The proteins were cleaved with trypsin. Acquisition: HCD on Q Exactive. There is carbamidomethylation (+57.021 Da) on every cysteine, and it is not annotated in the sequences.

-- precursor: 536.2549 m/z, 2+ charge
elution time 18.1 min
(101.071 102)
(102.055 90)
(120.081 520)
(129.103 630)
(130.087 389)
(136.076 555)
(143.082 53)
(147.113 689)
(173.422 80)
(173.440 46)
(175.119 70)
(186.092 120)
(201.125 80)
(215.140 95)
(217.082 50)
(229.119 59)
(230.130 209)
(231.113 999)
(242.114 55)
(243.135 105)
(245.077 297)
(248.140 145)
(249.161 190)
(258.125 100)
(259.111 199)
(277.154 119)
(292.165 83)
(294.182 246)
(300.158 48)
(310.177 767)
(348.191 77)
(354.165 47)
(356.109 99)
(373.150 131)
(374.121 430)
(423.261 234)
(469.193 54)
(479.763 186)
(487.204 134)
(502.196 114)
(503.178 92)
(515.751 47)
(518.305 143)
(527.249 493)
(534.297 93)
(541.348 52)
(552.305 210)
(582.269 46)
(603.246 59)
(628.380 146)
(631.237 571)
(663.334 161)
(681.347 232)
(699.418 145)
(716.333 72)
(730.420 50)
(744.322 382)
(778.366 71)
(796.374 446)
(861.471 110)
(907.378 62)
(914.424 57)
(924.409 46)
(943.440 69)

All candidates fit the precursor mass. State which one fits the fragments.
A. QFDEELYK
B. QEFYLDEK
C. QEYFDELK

Which one? A, QFDEELYK.

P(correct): 0.99
Annotation:
147.113 y1
310.177 y2
423.261 y3
552.305 y4
681.347 y5
796.374 y6
943.440 y7
129.103 y1-H2O
130.087 y1-NH3
292.165 y2-H2O
534.297 y4-H2O
663.334 y5-H2O
778.366 y6-H2O
258.125 b2-H2O
259.111 b2-NH3
373.150 b3-H2O
502.196 b4-H2O
503.178 b4-NH3
631.237 b5-H2O
744.322 b6-H2O
907.378 b7-H2O
101.071 a1
248.140 a2
527.249 precursor-H2O++
215.140 int(EL-CO)
217.082 int(DE-CO)
243.135 int(EL)
245.077 int(DE)
249.161 int(LY-CO)
277.154 int(LY)
356.109 int(DEE-H2O)
374.121 int(DEE)
487.204 int(DEEL)
102.055 Imm-E
120.081 Imm-F
136.076 Imm-Y